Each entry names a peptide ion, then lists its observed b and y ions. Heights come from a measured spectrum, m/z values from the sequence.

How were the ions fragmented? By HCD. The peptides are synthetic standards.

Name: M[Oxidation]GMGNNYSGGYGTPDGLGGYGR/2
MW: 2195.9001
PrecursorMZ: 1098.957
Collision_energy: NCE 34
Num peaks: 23
175.119 8 y1
205.064 15 b2
232.140 11 y2
336.105 10 b3
393.126 2 b4
395.204 4 y3
452.225 8 y4
507.169 5 b5
509.247 29 y5
621.212 3 b6
622.331 3 y6
679.352 100 y7
794.379 3 y8
891.432 65 y9
992.480 9 y10
1049.501 26 y11
1212.564 15 y12
1269.586 13 y13
1326.607 28 y14
1413.639 39 y15
1576.703 10 y16
1690.746 5 y17
1861.810 3 y19

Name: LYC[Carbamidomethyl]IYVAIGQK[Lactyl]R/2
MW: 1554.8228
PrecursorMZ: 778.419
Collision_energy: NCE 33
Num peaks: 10
175.119 45 y1
277.155 27 b2
375.235 8 y2
503.294 7 y3
560.315 55 y4
673.399 35 y5
744.436 66 y6
843.505 59 y7
1006.568 100 y8
1119.652 32 y9

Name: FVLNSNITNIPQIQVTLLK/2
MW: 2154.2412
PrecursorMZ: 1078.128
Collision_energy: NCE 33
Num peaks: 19
147.113 9 y1
247.144 39 b2
260.197 8 y2
360.228 7 b3
373.281 7 y3
474.271 6 b4
474.329 19 y4
561.303 3 b5
573.397 16 y5
675.346 4 b6
684.417 4 y12++
701.456 18 y6
788.430 3 b7
814.540 8 y7
1039.651 100 y9
1152.735 9 y10
1266.778 8 y11
1367.826 24 y12
1480.910 4 y13

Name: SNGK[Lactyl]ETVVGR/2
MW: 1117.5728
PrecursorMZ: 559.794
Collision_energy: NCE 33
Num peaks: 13
175.119 91 y1
202.082 44 b2
232.140 75 y2
259.104 31 b3
331.209 55 y3
430.277 30 y4
459.220 5 b4
516.278 10 y9++
531.325 77 y5
660.367 100 y6
689.310 3 b6
860.484 8 y7
917.505 25 y8